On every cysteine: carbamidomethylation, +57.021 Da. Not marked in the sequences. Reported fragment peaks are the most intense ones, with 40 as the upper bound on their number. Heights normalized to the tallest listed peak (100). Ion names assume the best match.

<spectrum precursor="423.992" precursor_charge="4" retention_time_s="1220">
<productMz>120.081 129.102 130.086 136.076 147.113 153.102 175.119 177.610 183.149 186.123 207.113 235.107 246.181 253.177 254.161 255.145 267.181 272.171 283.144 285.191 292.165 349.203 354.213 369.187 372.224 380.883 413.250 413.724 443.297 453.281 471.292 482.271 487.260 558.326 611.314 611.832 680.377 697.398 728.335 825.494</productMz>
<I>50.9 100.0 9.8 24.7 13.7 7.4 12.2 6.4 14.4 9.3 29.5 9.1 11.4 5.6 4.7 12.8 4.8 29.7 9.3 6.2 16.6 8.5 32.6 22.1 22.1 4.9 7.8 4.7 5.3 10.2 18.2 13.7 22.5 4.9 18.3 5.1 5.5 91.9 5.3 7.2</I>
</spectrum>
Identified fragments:
697.398 y6
120.081 imm(F)
354.213 b4-H2O
272.171 y2
207.113 SF-CO internal
136.076 imm(Y)
487.260 y4
372.224 b4
471.292 b5
292.165 y5-NH3(2+)
255.145 y2-NH3
175.119 y1
453.281 b5-H2O
186.123 b2
235.107 SF internal
349.203 y6(2+)
413.250 y7(2+)
825.494 y7
177.610 b4-H2O(2+)
285.191 b3
680.377 y6-NH3
443.297 a5
611.832 y10(2+)
558.326 b6
267.181 b3-H2O
254.161 y2-H2O
Interpretation: KGVSVSFYKPISQPR
Assignment confidence: confident
Modified residues: none; Formula: C78H125N21O21; Theoretical neutral mass: 1691.9359 Da; Matched intensity: 66%; Bonds covered: 10 of 14; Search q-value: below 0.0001; Source protein: Phosphate acetyltransferase (pta, B6EI60); Species: Aliivibrio salmonicida; Residues the ladder does not order: K1-G2, F7-Y8, P10-I11, S12-Q13

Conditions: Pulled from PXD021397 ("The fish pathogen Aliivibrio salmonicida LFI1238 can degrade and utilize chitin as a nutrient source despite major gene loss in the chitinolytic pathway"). This sample is of Aliivibrio salmonicida LFI1238 origin. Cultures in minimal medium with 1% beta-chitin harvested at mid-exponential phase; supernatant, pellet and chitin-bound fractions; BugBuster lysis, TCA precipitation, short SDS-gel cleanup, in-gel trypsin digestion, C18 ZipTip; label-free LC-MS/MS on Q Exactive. Digestion of the proteins employed trypsin. Note that the data were acquired on Q Exactive with HCD fragmentation.